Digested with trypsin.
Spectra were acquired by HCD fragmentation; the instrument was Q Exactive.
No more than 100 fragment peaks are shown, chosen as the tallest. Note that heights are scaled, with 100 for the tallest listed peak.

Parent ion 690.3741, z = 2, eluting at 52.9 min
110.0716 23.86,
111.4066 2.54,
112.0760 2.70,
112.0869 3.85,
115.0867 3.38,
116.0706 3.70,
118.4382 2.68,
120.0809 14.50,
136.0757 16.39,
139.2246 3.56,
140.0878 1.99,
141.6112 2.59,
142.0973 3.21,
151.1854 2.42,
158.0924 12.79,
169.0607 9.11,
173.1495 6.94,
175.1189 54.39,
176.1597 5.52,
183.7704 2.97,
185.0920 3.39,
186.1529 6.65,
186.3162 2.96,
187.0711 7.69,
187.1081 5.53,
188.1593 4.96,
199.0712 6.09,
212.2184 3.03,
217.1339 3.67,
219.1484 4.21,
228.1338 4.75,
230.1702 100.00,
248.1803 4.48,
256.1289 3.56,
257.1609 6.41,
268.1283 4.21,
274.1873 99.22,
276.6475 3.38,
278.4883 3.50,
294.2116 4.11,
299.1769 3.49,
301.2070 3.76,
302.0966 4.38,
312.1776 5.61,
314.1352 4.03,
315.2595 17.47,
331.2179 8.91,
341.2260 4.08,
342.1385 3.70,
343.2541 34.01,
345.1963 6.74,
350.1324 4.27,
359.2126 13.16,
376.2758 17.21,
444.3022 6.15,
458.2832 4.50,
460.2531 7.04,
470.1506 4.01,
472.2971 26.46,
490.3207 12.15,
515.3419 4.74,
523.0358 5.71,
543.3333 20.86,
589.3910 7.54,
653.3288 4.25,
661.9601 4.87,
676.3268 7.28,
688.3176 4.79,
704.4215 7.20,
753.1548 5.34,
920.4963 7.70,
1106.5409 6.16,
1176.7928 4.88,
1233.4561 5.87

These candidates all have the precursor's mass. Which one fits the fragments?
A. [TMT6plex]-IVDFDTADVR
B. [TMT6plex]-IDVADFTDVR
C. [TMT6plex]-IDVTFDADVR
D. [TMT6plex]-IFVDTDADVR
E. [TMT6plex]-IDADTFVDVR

Best fit: D
Per candidate, the matched b and y ions number 8 for A, 5 for B, 7 for C, 10 for D and 5 for E.

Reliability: 99%
Marked peaks: 112.0869 (imm. R-NH3), 120.0809 (imm. F), 158.0924 (y1-NH3), 175.1189 (y1), 230.1702 (tag ion), 257.1609 (y2-NH3), 274.1873 (y2), 302.0966 (int(DAD)), 315.2595 (a1), 343.2541 (b1), 460.2531 (y4), 490.3207 (b2), 589.3910 (b3), 676.3268 (y6), 704.4215 (b4), 920.4963 (b6), 1106.5409 (b8)